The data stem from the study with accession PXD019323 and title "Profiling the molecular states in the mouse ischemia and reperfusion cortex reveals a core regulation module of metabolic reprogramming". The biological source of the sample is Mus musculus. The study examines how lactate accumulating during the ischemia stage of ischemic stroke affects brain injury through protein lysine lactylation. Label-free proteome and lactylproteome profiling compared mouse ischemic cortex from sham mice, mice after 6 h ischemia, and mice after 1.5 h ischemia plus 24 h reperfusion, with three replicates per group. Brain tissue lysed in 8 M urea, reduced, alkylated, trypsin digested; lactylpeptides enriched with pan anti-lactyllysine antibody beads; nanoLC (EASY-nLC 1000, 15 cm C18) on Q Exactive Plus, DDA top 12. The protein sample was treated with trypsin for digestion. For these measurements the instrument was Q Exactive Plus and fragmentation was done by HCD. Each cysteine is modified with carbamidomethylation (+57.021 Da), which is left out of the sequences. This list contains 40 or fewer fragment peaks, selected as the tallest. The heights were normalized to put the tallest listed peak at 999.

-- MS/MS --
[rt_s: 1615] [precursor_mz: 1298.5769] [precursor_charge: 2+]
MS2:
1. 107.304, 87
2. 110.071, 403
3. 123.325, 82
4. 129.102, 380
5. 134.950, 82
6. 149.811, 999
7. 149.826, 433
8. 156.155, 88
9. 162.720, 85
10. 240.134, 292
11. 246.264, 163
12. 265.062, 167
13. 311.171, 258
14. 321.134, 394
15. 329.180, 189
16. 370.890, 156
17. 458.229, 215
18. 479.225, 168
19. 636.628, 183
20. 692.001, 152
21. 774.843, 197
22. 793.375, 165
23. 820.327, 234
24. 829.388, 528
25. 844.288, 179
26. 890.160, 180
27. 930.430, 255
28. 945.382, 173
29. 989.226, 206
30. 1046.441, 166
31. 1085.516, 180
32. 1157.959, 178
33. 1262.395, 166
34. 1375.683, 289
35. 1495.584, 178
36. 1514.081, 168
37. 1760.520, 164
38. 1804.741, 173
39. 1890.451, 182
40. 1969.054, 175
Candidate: KEAESCDCLQGFQLTHSLGGGTGSG
Estimated confidence: high
Other contenders: none
Mods: only the fixed ones; Precursor mass error: +2.4 ppm; Intensity explained: 29%; Bonds covered: 6 of 24; Termini: one end was not made by the enzyme
What each peak is: imm H at 110.071 | b2-H2O at 240.134 | b3-H2O at 311.171 | b3 at 329.180 | b4 at 458.229 | b7 at 820.327 | y10 at 829.388 | y11 at 930.430 | y15 at 1375.683